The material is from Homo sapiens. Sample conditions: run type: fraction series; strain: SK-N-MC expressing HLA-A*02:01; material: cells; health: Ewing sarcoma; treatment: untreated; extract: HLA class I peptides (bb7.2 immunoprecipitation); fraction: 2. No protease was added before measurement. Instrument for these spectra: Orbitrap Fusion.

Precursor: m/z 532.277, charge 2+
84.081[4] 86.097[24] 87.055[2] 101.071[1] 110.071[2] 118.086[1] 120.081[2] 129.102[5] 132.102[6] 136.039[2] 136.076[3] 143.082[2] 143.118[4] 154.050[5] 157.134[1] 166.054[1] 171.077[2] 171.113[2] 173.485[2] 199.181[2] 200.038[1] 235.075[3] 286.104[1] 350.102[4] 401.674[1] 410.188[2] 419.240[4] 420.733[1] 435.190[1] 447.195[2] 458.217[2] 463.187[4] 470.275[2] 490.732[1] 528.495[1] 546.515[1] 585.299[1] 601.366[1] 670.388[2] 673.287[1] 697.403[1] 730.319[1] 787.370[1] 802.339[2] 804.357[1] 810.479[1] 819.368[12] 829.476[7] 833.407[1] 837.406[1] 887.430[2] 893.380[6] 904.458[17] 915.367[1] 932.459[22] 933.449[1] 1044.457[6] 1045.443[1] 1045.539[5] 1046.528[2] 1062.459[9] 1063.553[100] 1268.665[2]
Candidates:
  SM[+15.9949]DLKNNLL (prob. 0.99)
Mods: oxidation on M2
Molecular formula: C44H78N12O16S
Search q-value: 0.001
From protein: Triacylglycerol hydrolase DDHD2 (DDHD2, O94830)
Measured neutral mass: 1062.539 Da
What each peak is:
84.081[4][K-NH3 immonium] 86.097[24][L/I immonium] 87.055[2][N immonium] 101.071[1][unknown] 110.071[2][unknown] 118.086[1][unknown] 120.081[2][unknown] 129.102[5][unknown] 132.102[6][y1] 136.039[2][unknown] 136.076[3][unknown] 143.082[2][unknown] 143.118[4][unknown] 154.050[5][unknown] 157.134[1][unknown] 166.054[1][unknown] 171.077[2][b2-CH4SO] 171.113[2][unknown] 173.485[2][unknown] 199.181[2][unknown] 200.038[1][unknown] 235.075[3][b2] 286.104[1][b3-CH4SO] 350.102[4][b3] 401.674[1][b7-NH3^2] 410.188[2][b7^2] 419.240[4][unknown] 420.733[1][unknown] 435.190[1][a4] 447.195[2][unknown] 458.217[2][b8-NH3^2] 463.187[4][b4] 470.275[2][internal-LKNN] 490.732[1][unknown] 528.495[1][unknown] 546.515[1][unknown] 585.299[1][unknown] 601.366[1][y5] 670.388[2][unknown] 673.287[1][unknown] 697.403[1][unknown] 730.319[1][unknown] 787.370[1][unknown] 802.339[2][b7-NH3] 804.357[1][unknown] 810.479[1][unknown] 819.368[12][b7] 829.476[7][y7] 833.407[1][unknown] 837.406[1][unknown] 887.430[2][unknown] 893.380[6][unknown] 904.458[17][a8] 915.367[1][unknown] 932.459[22][b8] 933.449[1][unknown] 1044.457[6][unknown] 1045.443[1][unknown] 1045.539[5][unknown] 1046.528[2][unknown] 1062.459[9][unknown] 1063.553[100][parent] 1268.665[2][unknown]